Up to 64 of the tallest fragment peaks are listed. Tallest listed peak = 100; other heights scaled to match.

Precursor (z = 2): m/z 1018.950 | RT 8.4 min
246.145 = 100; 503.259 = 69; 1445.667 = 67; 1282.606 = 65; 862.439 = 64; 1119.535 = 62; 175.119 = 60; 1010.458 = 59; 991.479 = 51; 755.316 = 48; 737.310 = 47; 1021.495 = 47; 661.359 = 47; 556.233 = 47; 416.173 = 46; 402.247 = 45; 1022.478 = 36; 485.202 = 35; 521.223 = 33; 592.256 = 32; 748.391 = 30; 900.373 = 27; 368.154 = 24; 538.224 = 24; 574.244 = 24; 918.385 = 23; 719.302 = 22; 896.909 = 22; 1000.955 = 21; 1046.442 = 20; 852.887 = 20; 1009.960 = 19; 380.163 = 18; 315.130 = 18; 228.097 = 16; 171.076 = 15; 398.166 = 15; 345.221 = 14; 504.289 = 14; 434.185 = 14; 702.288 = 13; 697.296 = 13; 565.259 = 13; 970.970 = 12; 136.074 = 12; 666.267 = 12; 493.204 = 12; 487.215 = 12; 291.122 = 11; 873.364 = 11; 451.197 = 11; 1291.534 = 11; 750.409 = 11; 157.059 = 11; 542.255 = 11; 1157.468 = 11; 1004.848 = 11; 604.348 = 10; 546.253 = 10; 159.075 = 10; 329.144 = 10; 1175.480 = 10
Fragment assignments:
- y1 +R, 175.119
- y3 +VA, 345.221
- y4 +G, 402.247
- y6 +TT, 604.348
- y7 +G, 661.359
- y8 +S, 748.391
- y9 +N, 862.439
- y10 +E, 991.479
- y11 +Q, 1119.535
- y12 +Y, 1282.606
- y13 +Y, 1445.667
- y16++ +TSA, 852.887
- b5, 434.185
- b6 +S, 521.223
- b7 +A, 592.256
- b8 +Y, 755.316
- b9 +Y, 918.385
- b10 +Q, 1046.442
- b11 +E, 1175.480
- b2-H2O, 157.059
- b3-H2O, 228.097
- b4-H2O, 315.130
- b5-H2O, 416.173
- b7-H2O, 574.244
- b8-H2O, 737.310
- b9-H2O, 900.373
- b11-H2O, 1157.468
- p-H2O++, 1009.960
- p-NH3++, 1010.458
- internal SA, 159.075
- internal SAYY, 485.202
- Y immonium, 136.074
Peptide matches:
1. SSASTSAYYQENSGTTGVAR, 0.90
Modifications: none
Cleavages seen: 14 of 19
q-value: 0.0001
Taxon: Methylotuvimicrobium alcaliphilum
Residues the ladder does not order: S1-S4, V18-A19

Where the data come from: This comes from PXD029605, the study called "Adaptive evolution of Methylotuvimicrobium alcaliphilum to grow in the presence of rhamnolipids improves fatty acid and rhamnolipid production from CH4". The sample derives from Methylotuvimicrobium alcaliphilum 20Z. Sample conditions: material: cells; medium: Pi medium with methane. Proteins were subjected to digestion with trypsin. The spectra were recorded on 6550 iFunnel Q-TOF LC/MS.